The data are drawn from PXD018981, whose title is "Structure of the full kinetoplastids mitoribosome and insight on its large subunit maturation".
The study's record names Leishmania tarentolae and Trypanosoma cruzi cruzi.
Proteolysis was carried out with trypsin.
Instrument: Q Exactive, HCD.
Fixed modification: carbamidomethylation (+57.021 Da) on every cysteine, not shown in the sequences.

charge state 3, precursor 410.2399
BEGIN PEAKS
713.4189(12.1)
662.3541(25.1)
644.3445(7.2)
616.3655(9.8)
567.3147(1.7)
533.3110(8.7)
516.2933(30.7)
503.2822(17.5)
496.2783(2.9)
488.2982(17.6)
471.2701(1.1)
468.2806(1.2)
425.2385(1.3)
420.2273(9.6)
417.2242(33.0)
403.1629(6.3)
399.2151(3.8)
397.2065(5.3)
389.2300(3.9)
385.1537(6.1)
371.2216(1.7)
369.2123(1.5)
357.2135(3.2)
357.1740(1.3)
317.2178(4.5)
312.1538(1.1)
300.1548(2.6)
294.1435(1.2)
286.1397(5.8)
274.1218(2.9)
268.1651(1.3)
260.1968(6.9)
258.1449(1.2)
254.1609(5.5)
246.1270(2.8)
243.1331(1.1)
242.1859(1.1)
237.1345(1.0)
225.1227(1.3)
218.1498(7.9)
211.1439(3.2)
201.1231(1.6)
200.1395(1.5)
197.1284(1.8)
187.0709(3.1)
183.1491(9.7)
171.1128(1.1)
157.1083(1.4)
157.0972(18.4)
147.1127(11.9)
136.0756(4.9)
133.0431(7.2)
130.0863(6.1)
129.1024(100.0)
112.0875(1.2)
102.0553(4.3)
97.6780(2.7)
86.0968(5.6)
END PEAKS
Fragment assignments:
147.1127  y1 +K
218.1498  y2 +A
317.2178  y3 +V
503.2822  y5 +GE
616.3655  y6 +L
713.4189  y7 +P
357.2135  y7^2+
254.1609  b2 +RP
417.2242  b3 +Y
516.2933  b4 +V
129.1024  y1-18
130.0863  y1-17
200.1395  y2-18
201.1231  y2-17
237.1345  b2-17
399.2151  b3-18
389.2300  a3
488.2982  a4
268.1651  internal PLG
300.1548  internal LGE
357.1740  internal GEVA
397.2065  internal PLGE
496.2783  internal PLGEV
567.3147  internal PLGEVA
86.0968  L/I immonium
102.0553  E immonium
112.0875  R-17 immonium
136.0756  Y immonium
Best match: RPYVPLGEVAK
Reliability: 0.99
Modifications: none
Theoretical neutral mass: 1227.6976 Da
Mass error: +0.3 ppm
Explained intensity: 68%
Cleavages seen: 8 of 10
Organism: Leishmania tarentolae
Stretches of unproven order: R1-P2, G7-E8
Likely also present: GVELCLK, charge 2, m/z 409.73; its peaks: b2 157.0972, y2 260.1968, b3 286.1397, y3 420.2273, y4 533.3110, y5 662.3541